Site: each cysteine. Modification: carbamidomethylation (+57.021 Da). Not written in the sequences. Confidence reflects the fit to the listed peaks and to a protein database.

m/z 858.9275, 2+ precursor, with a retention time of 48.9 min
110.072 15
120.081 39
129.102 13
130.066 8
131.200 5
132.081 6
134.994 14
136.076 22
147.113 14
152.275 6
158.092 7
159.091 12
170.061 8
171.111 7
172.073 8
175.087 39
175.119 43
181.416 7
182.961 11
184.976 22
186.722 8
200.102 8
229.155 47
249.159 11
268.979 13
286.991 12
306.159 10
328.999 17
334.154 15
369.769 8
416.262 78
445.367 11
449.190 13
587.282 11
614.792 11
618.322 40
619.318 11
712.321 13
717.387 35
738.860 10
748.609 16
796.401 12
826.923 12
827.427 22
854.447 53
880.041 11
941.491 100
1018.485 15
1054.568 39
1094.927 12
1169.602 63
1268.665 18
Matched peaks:
  941.491 y(9)
  416.262 y(4)
  1169.602 y(11)
  854.447 y(8)
  175.119 y(1)
  618.322 y(6)
  1054.568 y(10)
  717.387 y(7)
  827.427 precursor-CH4SO++ isotope
  1268.665 y(12)
  110.072 immonium H
  449.190 b(4)
  826.923 precursor-CH4SO++
  158.092 y(1)-NH3
  171.111 b(2)
Possible sequences:
1) LGMM[+15.9949]VDLSHVSDAVAR (confidence 65%)
2) LGM[+15.9949]MVDLSHVSDAVAR (confidence 35%)
From protein: Dipeptidase 2 (DPEP2, Q9H4A9) | Position in protein: 253-268 | Neutral mass: 1715.840 Da

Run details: Material from Homo sapiens was analysed. Proteolytic enzyme: trypsin. The experiment used HCD for fragmentation.